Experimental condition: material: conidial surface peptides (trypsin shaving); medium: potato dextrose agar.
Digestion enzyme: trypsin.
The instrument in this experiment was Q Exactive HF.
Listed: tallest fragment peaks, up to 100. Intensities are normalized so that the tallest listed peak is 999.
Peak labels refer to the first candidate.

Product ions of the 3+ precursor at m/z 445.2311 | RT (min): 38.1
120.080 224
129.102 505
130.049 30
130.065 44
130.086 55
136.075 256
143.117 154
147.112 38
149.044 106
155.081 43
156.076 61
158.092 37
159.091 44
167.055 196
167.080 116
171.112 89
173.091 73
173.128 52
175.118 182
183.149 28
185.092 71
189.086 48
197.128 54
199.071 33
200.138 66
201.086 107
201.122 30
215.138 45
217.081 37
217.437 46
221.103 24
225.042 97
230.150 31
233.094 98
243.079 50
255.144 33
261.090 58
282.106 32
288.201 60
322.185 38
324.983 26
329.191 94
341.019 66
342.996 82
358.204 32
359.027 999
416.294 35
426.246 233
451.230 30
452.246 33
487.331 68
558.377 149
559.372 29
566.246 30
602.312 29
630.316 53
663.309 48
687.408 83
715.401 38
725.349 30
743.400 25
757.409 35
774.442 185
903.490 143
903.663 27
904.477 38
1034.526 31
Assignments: 774.442 is y7 | 175.118 is y1 | 143.117 is a2 | 903.490 is y8 | 171.112 is b2 | 687.408 is y6 | 487.331 is y4 | 200.138 is y3-17^2+ | 288.201 is y2 | 158.092 is y1-17 | 416.294 is y3 | 757.409 is y7-17 | 452.246 is y8^2+ | 1034.526 is y9
Top hit: VAEMESEAAKLR (confidence 0.99)
Mods: none
Bond coverage: 9 of 11